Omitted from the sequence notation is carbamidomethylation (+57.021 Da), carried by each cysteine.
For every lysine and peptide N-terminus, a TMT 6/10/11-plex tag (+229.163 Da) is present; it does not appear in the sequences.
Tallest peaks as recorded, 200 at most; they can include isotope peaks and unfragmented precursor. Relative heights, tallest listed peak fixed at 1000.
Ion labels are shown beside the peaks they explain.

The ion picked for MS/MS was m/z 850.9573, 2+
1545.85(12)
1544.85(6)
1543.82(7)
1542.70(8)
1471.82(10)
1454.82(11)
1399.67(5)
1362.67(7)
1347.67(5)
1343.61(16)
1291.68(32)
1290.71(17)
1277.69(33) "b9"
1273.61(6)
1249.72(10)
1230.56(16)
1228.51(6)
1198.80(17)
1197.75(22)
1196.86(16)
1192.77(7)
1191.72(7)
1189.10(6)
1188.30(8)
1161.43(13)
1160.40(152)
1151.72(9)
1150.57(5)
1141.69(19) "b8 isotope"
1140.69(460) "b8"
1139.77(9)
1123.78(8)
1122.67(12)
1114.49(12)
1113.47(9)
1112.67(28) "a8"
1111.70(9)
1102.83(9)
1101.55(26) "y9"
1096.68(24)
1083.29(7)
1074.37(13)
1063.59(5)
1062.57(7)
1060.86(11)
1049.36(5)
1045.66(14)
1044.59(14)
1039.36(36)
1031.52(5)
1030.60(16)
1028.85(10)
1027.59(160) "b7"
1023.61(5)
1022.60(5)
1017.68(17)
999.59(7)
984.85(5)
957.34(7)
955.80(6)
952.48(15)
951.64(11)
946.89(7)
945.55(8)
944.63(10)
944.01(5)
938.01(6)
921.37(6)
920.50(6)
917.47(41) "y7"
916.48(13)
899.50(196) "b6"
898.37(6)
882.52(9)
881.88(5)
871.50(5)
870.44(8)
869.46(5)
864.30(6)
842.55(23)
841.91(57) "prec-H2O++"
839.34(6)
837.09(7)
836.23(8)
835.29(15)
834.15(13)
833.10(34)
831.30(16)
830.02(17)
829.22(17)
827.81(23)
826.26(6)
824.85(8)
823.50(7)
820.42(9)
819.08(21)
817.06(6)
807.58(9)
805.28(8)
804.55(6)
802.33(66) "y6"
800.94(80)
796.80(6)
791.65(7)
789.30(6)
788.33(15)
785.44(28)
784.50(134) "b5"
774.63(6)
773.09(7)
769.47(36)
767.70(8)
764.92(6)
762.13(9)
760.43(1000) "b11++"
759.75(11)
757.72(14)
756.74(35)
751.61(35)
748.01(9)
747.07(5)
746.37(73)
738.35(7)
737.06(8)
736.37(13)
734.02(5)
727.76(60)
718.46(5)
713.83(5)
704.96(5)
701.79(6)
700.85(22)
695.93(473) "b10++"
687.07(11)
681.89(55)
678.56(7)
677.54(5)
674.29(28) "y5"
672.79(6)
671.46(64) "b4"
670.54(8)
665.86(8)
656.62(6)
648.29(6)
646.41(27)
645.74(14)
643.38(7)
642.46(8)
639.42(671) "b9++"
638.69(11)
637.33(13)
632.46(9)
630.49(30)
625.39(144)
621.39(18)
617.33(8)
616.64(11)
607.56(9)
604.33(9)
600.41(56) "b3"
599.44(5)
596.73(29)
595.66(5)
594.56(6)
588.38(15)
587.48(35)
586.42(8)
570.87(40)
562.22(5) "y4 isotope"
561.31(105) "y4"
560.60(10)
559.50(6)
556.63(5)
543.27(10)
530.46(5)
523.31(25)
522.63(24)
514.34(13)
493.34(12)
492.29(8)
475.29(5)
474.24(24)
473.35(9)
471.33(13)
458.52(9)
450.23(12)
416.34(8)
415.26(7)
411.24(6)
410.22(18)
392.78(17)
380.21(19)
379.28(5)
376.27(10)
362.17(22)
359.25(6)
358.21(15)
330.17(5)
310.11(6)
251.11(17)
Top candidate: QLEAIDQLHLEY
Probability correct: 99%
Mods: only the fixed ones
Mass error: +1.0 ppm
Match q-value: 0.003
Species: Homo sapiens
Cleavage: one end was not made by the enzyme

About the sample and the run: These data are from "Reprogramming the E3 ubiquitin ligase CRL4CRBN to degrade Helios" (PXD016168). Sample organism: Homo sapiens. Experimental condition: run type: fraction series; strain: Jurkat; material: cells; health: T-cell acute lymphoblastic leukemia cell line; time: 4 hours; tmt channels: vehicle (DMSO) x3, ALV1 1 µM, ALV2 1 µM; fraction: 9. Proteolytic enzyme: trypsin. Peptides were fragmented with CID and the spectra were recorded on Orbitrap Fusion Lumos. Fragments were measured at unit resolution, so match them within 0.5 m/z.